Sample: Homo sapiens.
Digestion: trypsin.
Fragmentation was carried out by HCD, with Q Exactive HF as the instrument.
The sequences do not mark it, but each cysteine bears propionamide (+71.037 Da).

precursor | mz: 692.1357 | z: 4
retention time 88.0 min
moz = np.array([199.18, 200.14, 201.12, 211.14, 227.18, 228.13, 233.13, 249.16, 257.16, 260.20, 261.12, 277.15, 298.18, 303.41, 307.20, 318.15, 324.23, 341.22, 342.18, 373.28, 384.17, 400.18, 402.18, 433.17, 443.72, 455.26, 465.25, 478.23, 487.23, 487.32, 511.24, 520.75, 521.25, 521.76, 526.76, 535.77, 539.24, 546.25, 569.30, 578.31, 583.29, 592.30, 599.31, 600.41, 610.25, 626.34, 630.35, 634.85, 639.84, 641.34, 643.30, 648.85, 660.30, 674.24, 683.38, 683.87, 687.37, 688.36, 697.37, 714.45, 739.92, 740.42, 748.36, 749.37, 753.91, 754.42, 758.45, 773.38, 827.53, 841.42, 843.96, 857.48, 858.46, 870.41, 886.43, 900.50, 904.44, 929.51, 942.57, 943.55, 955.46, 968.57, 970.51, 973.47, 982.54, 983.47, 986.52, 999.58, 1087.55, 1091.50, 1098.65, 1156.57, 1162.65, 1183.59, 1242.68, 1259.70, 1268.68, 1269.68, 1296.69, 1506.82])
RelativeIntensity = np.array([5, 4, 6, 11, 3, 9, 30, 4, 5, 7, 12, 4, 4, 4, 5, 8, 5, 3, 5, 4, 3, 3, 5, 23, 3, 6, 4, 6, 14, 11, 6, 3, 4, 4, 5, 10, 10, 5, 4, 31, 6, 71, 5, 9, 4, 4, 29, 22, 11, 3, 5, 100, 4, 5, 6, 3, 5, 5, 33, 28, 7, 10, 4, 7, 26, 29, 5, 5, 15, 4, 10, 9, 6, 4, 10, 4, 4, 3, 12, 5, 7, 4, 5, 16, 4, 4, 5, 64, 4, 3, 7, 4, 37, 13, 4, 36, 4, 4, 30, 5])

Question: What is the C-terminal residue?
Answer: Lysine, i.e. K.

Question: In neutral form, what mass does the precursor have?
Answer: Taking the proton mass 1.00728 off the m/z and then multiplying by 4 gives 2764.514 Da.

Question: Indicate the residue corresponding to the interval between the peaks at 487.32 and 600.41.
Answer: With a residue mass of 113.08, leucine or isoleucine (L/I) matches the gap of 113.09.

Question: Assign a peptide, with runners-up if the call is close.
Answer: YTHHPLHSPLLPLPYGDINLNLLK - 99%

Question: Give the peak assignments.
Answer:
199.18  LL-CO internal
200.14  IN-CO internal
211.14  PL internal
227.18  LL internal
228.13  IN internal
233.13  PY-CO internal
260.20  y2
261.12  PY internal
298.18  SPL internal
318.15  PYG internal
324.23  PLL internal
341.22  INL internal
342.18  NLN internal
373.28  y3
384.17  b3-H2O
400.18  GDIN internal
402.18  b3
433.17  PYGD internal
443.72  b7++
455.26  INLN internal
465.25  b12+++
478.23  b8-H2O++
487.23  b8++
487.32  y4
526.76  b9-H2O++
535.77  b9++
539.24  b4
546.25  PYGDI internal
583.29  b10-H2O++
592.30  b10++
600.41  y5
630.35  y11++
639.84  b11-H2O++
648.85  b11++
660.30  PYGDIN internal
688.36  b12-H2O++
697.37  b12++
714.45  y6
749.37  b6
753.91  b13++
754.42  b13++ isotope
827.53  y7
886.43  b7
955.46  b8-H2O
973.47  b8
999.58  y9
1162.65  y10
1183.59  b10
1242.68  y11-NH3
1259.70  y11
1296.69  b11
1506.82  b13

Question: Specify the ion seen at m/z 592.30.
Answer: The ion b10++ accounts for m/z 592.30: the first 10 residues (YTHHPLHSPL), charge 2+.